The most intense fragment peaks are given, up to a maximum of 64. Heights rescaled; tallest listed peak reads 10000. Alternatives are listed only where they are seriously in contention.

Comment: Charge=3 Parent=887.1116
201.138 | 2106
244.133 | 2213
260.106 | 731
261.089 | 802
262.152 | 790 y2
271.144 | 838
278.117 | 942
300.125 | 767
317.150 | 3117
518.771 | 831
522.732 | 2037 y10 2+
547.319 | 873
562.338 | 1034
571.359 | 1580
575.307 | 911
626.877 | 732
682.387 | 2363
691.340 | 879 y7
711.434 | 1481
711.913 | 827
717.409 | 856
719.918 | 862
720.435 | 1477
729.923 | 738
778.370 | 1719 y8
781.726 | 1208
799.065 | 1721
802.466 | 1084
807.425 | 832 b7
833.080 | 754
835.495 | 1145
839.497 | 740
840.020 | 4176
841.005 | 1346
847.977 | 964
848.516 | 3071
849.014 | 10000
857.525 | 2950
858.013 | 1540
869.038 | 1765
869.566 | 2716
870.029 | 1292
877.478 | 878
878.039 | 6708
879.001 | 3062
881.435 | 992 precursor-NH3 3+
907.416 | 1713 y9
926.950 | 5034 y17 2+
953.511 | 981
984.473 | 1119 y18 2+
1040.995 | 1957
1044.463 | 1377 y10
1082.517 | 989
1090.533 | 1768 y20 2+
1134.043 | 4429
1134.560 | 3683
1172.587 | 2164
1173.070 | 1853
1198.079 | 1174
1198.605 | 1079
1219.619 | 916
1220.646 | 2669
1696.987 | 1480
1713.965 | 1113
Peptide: YTKSVIDLRPEDVVHESGSLGDRS (probable)
Monoisotopic mass: 2658.3249 Da
Explained intensity: 16%
Bond coverage: 8 of 23
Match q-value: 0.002
Residues whose order the peaks leave open: Y1-S4, V5-I6, L8-V14, G18-D22, R23-S24

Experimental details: The sample was sourced from Homo sapiens. Healthy donors gave serum before a meal and 3, 5, 7 and 9 h after a meal to follow how microbiota-derived (non-human) peptides in the bloodstream change over time after food intake. Serum peptidomes were searched against a combined human and human-microbiota protein database. Sample conditions: material: blood serum; clinical group: healthy; extract: endogenous peptides (below 10 kDa ultrafiltrate, C18 desalted). Enzyme field: none; sample not digested. MS used: Q Exactive HF.